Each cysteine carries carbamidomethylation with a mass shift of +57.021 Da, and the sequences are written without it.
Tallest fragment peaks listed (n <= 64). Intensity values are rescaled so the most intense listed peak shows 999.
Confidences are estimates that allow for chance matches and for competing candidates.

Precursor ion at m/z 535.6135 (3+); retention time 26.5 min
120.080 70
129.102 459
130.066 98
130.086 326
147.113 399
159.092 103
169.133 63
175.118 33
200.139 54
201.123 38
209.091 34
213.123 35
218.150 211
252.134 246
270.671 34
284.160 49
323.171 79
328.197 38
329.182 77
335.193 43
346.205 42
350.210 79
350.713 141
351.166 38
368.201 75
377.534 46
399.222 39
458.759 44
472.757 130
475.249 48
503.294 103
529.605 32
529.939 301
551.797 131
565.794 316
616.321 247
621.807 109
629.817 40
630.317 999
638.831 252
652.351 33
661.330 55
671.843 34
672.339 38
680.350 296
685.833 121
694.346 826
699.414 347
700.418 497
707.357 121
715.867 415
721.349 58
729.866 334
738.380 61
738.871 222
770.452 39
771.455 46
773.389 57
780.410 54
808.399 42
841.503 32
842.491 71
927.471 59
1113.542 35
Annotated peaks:
147.113: y1
218.150: y2
346.205: y3
475.249: y4
661.330: y5
808.399: y6
270.671: b4++
335.193: b5++
399.222: b6++
472.757: b7++
565.794: b8++
630.317: b9++
694.346: b10++
729.866: b11++
129.102: y1-H2O
130.086: y1-NH3
200.139: y2-H2O
201.123: y2-NH3
328.197: y3-H2O
329.182: y3-NH3
715.867: y11-H2O++
652.351: b5-NH3
780.410: b6-NH3
927.471: b7-NH3
621.807: b9-NH3++
685.833: b10-NH3++
721.349: b11-NH3++
529.605: precursor-H2O+++
529.939: precursor-NH3+++
120.080: imm F
159.092: imm W
Peptide candidates:
1) RINREQFWEQAK (prob. 99%)
Mods: none | Calculated mass: 1603.8219 Da | Mass error: -2.0 ppm | Order not shown by the fragments: R1-R4

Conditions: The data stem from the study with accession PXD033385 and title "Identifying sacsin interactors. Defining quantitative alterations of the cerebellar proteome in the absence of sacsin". The study covers Homo sapiens and Mus musculus. Sample details: strain: C57BL/6; material: cerebellum; genotype: Sacs knockout; extract: whole tissue lysate (8 M urea); method: Orbitrap Exploris 480. Cleaved with trypsin. Fragmentation method: HCD.